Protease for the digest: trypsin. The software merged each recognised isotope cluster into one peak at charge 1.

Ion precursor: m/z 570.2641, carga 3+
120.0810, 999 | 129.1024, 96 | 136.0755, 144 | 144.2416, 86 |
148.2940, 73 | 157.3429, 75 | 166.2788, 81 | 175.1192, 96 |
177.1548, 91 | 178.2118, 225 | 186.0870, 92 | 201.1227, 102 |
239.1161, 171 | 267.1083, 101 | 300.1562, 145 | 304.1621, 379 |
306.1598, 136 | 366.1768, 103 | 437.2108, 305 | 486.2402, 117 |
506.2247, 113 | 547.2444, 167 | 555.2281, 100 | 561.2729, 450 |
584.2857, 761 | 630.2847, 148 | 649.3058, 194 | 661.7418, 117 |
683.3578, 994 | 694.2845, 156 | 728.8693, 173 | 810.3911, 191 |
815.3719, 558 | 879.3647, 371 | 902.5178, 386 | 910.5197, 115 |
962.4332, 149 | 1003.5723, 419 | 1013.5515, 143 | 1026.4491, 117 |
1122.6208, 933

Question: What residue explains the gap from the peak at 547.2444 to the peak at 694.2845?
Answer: For a gap of 147.0401, the match is methionine (M) with oxidation, with residue mass 147.0354.

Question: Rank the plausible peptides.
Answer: HEVAFVFGQM[+15.9949]QDER (secure)

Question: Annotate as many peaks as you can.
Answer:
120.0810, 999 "imm(F)" | 129.1024, 96 "unknown" | 136.0755, 144 "unknown" | 144.2416, 86 "unknown" |
148.2940, 73 "unknown" | 157.3429, 75 "unknown" | 166.2788, 81 "unknown" | 175.1192, 96 "y1" |
177.1548, 91 "unknown" | 178.2118, 225 "unknown" | 186.0870, 92 "internal GQ" | 201.1227, 102 "unknown" |
239.1161, 171 "a2" | 267.1083, 101 "b2" | 300.1562, 145 "internal EVA" | 304.1621, 379 "y2" |
306.1598, 136 "unknown" | 366.1768, 103 "b3" | 437.2108, 305 "b4" | 486.2402, 117 "unknown" |
506.2247, 113 "unknown" | 547.2444, 167 "y4" | 555.2281, 100 "unknown" | 561.2729, 450 "unknown" |
584.2857, 761 "b5" | 630.2847, 148 "y5-64" | 649.3058, 194 "unknown" | 661.7418, 117 "unknown" |
683.3578, 994 "b6" | 694.2845, 156 "y5" | 728.8693, 173 "unknown" | 810.3911, 191 "unknown" |
815.3719, 558 "unknown" | 879.3647, 371 "y7" | 902.5178, 386 "unknown" | 910.5197, 115 "unknown" |
962.4332, 149 "y8-64" | 1003.5723, 419 "unknown" | 1013.5515, 143 "unknown" | 1026.4491, 117 "y8" |
1122.6208, 933 "unknown"

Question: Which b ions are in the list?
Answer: b2, b3, b4, b5 and b6.

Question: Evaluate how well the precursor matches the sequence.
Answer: By calculation the m/z is 570.2631, which means an error of +1.7 ppm.

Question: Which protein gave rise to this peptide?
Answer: Deoxyhypusine hydroxylase (LOC118264656, A0A9R0EGP7, Spodoptera frugiperda), residues 212 to 225 (shared; other genes: 2).

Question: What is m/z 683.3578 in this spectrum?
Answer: The ion b6 accounts for m/z 683.3578: the first 6 residues (HEVAFV), charge 1+.